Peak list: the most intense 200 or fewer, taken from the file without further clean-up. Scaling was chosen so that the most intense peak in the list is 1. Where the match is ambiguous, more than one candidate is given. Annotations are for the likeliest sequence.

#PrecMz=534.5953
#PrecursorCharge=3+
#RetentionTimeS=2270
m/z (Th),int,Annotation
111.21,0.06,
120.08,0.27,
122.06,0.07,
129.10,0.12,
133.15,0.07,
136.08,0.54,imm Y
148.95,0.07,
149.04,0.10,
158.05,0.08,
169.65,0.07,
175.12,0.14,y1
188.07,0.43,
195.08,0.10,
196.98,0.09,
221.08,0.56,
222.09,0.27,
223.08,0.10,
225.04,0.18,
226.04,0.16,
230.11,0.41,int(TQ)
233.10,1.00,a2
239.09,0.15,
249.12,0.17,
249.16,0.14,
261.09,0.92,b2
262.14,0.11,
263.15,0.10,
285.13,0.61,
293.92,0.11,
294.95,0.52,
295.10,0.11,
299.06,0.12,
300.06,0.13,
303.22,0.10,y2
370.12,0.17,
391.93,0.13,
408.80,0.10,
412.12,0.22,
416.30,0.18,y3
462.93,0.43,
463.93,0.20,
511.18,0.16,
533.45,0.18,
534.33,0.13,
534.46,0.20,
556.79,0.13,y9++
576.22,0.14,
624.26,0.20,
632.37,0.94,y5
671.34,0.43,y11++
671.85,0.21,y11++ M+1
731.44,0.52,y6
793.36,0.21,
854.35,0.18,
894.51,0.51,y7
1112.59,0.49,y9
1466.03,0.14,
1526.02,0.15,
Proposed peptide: METQSMYVSELKR (prob. 99%)
Modifications: none; Monoisotopic mass: 1600.7589 Da; Matched intensity: 45%; From protein: TNF receptor-associated factor 6 (TRAF6, Q9Y4K3); Position in protein: 320-332; Species: Homo sapiens

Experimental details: The sample derives from Homo sapiens. The protein sample was treated with trypsin for digestion. Fragmentation mode: HCD.